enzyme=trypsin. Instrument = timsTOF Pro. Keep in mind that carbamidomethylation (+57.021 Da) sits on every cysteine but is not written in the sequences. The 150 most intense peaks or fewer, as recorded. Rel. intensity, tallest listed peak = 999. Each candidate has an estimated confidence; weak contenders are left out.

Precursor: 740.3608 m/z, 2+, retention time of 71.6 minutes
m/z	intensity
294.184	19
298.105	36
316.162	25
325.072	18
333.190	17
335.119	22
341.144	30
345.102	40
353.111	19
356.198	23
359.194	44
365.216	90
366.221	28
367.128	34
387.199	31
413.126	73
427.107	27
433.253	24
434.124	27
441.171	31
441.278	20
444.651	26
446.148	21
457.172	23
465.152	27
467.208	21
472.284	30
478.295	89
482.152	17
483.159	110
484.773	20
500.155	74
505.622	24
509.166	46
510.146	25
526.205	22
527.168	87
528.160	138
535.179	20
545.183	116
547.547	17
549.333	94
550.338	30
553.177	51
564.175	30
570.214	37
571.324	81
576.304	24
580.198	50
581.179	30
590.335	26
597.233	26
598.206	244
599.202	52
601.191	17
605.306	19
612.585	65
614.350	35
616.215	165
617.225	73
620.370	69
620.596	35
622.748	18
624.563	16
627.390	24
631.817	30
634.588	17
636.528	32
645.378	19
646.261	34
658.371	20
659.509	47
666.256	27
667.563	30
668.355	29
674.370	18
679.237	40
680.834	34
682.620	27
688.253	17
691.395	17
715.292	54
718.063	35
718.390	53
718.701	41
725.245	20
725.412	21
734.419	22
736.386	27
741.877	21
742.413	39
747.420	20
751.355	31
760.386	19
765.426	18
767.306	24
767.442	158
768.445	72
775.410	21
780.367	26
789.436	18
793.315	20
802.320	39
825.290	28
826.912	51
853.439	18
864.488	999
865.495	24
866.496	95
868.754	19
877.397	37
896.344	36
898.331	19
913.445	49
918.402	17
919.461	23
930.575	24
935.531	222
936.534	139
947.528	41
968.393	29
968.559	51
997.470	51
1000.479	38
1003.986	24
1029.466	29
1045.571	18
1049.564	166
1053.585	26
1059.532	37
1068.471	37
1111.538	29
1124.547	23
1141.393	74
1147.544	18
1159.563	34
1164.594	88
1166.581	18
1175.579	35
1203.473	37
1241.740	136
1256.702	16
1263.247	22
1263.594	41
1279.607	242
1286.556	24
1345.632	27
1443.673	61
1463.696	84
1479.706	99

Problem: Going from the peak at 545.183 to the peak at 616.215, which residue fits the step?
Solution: The residue matching the gap of 71.032 is alanine (A), residue mass 71.037.

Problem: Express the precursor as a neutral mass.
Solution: 1478.707 Da, which is the difference m/z − 1.00728 multiplied by 2.

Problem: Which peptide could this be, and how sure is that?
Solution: EADDNAPFAALAFK
Certainty: 0.99
Close rivals: none

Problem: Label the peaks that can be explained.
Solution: 294.18 is y2 +FK; 365.22 is y3 +A; 478.30 is y4 +L; 549.33 is y5 +A; 620.37 is y6 +A; 767.44 is y7 +F; 864.49 is y8 +P; 935.53 is y9 +A; 1049.56 is y10 +N; 1164.59 is y11 +D; 1279.61 is y12 +D; 545.18 is b5; 616.22 is b6 +A; 1147.54 is y11-NH3; 298.11 is b3-H2O; 413.13 is b4-H2O; 527.17 is b5-H2O; 528.16 is b5-NH3; 598.21 is b6-H2O; 599.20 is b6-NH3; 1479.71 is prec; 316.16 is internal APF; 345.10 is internal DDN; 387.20 is internal APFA; 366.22 is y3 13C; 550.34 is y5 13C; 768.45 is y7 13C; 865.50 is y8 13C; 936.53 is y9 13C

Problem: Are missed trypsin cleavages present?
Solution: Count: 0.

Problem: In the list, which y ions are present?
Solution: y2, y3, y4, y5, y6, y7, y8, y9, y10, y11 and y12.